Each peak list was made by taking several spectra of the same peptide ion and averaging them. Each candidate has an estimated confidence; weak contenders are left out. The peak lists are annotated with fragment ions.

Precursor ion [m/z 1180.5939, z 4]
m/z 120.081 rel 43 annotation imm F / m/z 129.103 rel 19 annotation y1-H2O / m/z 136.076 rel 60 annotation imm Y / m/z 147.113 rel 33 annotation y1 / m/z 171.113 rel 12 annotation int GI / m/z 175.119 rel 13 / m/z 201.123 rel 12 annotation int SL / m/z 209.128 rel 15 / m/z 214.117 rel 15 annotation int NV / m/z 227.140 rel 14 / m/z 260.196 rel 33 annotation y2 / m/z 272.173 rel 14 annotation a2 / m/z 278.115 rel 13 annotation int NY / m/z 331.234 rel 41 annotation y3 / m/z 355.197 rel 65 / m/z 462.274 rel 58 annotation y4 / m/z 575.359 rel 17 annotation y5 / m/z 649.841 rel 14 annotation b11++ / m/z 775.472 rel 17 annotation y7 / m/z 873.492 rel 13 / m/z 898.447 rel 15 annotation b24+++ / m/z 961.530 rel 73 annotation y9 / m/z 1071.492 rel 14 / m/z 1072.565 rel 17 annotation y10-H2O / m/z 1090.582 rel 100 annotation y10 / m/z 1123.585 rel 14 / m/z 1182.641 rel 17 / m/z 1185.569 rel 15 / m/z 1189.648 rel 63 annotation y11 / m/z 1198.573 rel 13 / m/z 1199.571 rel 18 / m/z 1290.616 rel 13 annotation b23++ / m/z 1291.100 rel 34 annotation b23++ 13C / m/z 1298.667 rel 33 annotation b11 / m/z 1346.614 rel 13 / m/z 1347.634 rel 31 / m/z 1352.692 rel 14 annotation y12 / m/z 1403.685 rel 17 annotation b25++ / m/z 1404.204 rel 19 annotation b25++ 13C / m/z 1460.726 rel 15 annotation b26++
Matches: {"LWN(deam)GIKDIEEVYLN(deam)GDLEHGAPNILNVSFNYVEGESLIMALK": "70%", "LWN(deam)GIKDIEEVYLNGDLEHGAPN(deam)ILNVSFNYVEGESLIMALK": "15%"}
Positional isomers that this scan does not fully resolve.

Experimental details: The material is from Escherichia coli. Fragmentation type: HCD.